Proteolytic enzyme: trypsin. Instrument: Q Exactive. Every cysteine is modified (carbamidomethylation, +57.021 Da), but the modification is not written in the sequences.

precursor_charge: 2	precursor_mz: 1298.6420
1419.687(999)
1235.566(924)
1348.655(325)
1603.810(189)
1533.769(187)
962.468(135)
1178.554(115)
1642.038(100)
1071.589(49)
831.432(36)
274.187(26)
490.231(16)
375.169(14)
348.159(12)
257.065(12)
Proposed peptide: LTCISPYSAAIALGSEMSGGIQDVR, 90%
PTMs: only the fixed ones; Molecular formula: C110H182N30O38S2; Intensity explained: 89%; Bond coverage: 9 of 24; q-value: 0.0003; Neutral mass: 2595.269 Da
Interpreted peaks:
mz,ion
1419.687,y14+
1235.566,y12+
1348.655,y13+
1603.810,y16+
962.468,y9+
1178.554,y11+
831.432,y8+
274.187,y2+
490.231,internal PYSAA
375.169,b3+